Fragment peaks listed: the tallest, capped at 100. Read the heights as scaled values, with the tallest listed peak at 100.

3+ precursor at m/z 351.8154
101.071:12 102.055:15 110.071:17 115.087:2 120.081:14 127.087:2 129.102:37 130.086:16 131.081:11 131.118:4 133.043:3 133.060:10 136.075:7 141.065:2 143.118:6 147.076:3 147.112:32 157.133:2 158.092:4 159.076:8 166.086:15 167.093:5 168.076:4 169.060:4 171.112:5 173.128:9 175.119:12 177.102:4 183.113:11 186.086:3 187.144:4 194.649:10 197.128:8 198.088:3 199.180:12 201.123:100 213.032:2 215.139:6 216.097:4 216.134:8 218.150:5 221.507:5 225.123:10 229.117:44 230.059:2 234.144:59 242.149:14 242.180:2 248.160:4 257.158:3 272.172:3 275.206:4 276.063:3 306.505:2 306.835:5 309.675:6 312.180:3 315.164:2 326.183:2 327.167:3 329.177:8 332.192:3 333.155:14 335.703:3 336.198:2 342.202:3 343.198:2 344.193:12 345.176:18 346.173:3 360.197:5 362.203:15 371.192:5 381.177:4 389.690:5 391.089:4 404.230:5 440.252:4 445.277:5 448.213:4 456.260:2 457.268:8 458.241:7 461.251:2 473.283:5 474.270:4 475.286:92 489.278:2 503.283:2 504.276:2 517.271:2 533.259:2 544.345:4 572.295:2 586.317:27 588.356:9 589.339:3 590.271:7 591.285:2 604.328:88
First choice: DC(cam)C(cam)DDLKK, probability 90%
Mods: carbamidomethylation on C2 and carbamidomethylation on C3; Calculated monoisotopic mass: 1052.4267 Da; Mass error: -2.2 ppm; Share of listed intensity explained: 12%; Bonds covered: 5 of 7; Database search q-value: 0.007; Precursor neutral mass: 1052.424 Da; Order not shown by the fragments: D1-C2
Assigned peaks: 129.102 y1-H2O, 130.086 y1-NH3, 133.043 immonium C(cam), 147.112 y1, 194.649 y3 2+, 275.206 y2, 276.063 b2, 309.675 y5 2+, 381.177 y6-NH3 2+, 389.690 y6 2+

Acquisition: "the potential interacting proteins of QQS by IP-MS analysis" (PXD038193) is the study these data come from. Sample species: Arabidopsis thaliana. The study looks for proteins that interact with QQS in Arabidopsis anthers at flower stages 12-15. Anthers from plants overexpressing tagged QQS (35S:QQS-Flag or 35S:QQS-GFP) and from wild type were immunoprecipitated with anti-FLAG or anti-GFP and analysed by MS. Wild type serves as the background control for each tag. The sample: material: anthers; time: flower stage 12-15; genotype: QQS overexpression (35S:QQS-Flag); extract: anti-FLAG immunoprecipitation. Protein digestion was performed with trypsin. These are HCD spectra acquired on LTQ.